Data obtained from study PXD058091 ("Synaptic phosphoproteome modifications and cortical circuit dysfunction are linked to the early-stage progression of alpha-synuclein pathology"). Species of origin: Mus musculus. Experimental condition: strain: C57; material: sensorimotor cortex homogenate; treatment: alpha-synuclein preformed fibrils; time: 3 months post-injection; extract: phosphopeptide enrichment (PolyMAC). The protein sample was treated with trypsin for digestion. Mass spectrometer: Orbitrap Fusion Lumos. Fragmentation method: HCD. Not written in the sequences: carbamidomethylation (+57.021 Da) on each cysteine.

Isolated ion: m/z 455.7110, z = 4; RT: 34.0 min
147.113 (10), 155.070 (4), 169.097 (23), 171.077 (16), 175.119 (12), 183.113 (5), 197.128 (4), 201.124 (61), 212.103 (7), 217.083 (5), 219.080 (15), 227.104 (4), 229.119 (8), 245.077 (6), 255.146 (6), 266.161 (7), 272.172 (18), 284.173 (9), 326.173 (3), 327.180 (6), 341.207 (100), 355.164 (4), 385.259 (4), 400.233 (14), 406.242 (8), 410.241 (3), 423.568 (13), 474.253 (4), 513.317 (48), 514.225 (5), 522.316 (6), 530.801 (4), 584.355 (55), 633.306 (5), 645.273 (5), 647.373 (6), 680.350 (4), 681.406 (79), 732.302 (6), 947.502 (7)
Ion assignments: 147.113 is y1, 219.080 is a2, 266.161 is y2-18, 284.173 is y2, 514.225 is y4, 645.273 is y5, 732.302 is y6
Plausible peptides:
- DMDELKKEVSMDDHK, fairly confident
Mass error: +1.1 ppm | Matched intensity: 9% | Protein match: Sodium/potassium-transporting ATPase subunit alpha-1 (Atp1a1, Q8VDN2) | Order taken from the database: D1-V9
Probably co-isolated: DLPAIQPR, 2+, precursor 455.26. Ions: 175.119 is y1, 229.119 is b2, 272.172 is y2, 326.173 is b3, 400.233 is y3, 513.317 is y4, 584.355 is y5, 681.406 is y6